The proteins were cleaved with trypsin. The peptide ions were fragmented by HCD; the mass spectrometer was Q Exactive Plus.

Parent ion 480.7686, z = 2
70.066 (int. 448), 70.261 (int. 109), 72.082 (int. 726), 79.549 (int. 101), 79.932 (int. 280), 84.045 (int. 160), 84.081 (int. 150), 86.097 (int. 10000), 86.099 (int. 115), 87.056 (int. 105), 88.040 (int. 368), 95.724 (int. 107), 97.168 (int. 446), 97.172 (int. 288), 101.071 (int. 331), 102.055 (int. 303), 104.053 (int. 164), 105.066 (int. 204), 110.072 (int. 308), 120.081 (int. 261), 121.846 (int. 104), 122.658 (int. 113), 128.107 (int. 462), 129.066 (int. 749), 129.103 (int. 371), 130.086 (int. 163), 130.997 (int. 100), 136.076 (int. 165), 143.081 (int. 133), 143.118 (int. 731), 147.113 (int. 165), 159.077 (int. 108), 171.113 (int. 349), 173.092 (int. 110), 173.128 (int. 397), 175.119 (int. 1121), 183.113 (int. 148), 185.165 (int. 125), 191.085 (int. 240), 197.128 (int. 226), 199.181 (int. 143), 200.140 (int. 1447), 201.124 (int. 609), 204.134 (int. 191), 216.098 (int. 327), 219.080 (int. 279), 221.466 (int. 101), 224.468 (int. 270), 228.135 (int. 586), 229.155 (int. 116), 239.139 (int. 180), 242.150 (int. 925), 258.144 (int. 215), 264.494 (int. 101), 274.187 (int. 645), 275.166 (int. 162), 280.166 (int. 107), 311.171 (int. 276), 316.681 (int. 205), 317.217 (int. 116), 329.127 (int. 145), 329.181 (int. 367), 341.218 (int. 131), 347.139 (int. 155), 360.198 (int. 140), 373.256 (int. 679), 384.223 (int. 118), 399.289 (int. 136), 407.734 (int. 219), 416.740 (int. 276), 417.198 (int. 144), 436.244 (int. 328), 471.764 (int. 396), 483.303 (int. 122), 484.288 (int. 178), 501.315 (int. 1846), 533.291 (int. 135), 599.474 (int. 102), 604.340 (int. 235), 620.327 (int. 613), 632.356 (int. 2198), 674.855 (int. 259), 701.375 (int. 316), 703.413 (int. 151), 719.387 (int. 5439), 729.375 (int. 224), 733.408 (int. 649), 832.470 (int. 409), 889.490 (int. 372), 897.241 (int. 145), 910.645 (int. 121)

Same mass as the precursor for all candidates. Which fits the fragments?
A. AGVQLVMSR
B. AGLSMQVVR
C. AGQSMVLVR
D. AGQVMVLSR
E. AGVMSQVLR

B
Matches among the b and y ions: 7 for A, 14 for B, 6 for C, 5 for D and 7 for E.

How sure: firm
Fragment ions: 175.119 = y1, 274.187 = y2, 373.256 = y3, 501.315 = y4, 632.356 = y5, 316.681 = y5^2, 719.387 = y6, 360.198 = y6^2, 832.470 = y7, 416.740 = y7^2, 889.490 = y8, 129.066 = b2, 242.150 = b3, 329.181 = b4, 483.303 = y4-H2O, 484.288 = y4-NH3, 701.375 = y6-H2O, 407.734 = y7-H2O^2, 436.244 = y8-H2O^2, 311.171 = b4-H2O, 101.071 = a2, 471.764 = precursor-H2O^2, 143.118 = int(GL-CO), 171.113 = int(GL), 173.128 = int(LS-CO), 183.113 = int(LS-H2O), 191.085 = int(SM-CO), 200.140 = int(QV-CO), 201.124 = int(LS), 219.080 = int(SM), 228.135 = int(QV), 258.144 = int(GLS), 329.127 = int(SMQ-H2O), 347.139 = int(SMQ), 72.082 = immonium V, 84.045 = immonium Q-NH3, 86.097 = immonium L/I, 104.053 = immonium M